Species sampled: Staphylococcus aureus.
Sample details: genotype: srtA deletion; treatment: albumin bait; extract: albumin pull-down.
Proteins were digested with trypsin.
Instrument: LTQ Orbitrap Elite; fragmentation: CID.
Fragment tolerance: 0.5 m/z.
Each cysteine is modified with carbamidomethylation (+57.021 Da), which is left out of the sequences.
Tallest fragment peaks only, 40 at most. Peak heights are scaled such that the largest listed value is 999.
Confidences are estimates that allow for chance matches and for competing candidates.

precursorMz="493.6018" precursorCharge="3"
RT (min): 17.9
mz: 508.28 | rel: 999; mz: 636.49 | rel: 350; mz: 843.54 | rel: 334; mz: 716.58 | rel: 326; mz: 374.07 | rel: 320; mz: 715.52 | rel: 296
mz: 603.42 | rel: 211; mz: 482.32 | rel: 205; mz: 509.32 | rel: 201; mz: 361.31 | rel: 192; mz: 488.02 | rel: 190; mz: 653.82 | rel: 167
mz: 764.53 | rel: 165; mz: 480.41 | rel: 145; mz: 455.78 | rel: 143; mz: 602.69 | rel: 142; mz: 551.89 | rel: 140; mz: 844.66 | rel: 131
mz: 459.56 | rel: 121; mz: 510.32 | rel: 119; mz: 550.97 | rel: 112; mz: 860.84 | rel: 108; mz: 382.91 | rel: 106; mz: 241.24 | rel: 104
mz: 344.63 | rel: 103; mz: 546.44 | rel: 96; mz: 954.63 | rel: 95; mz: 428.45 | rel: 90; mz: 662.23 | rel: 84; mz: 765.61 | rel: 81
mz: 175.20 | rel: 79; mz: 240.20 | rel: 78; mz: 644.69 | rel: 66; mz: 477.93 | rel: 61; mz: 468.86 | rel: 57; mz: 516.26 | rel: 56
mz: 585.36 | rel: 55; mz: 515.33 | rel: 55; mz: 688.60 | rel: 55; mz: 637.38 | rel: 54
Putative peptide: LR(me)CASIQKFGER (very likely)
Modified residues: methylation on R2
Precursor error: +0.8 ppm
Matched intensity: 54%
From protein: Albumin (ALB, P02769)
Protein positions: 221-232
Taxon: Bos taurus
Order not shown by the fragments: L1-A4, S5-I6, G10-E11
Fragment annotation: 508.28 -> y4, 636.49 -> y5, 843.54 -> b7, 715.52 -> b6, 509.32 -> y4 iso1, 361.31 -> y3, 488.02 -> parent-H2O^3, 764.53 -> y6, 844.66 -> b7 iso1, 550.97 -> b9-H2O^2, 382.91 -> y6^2, 954.63 -> b8-NH3, 765.61 -> y6 iso1, 175.20 -> y1, 585.36 -> b5-NH3, 515.33 -> b4, 637.38 -> y5 iso1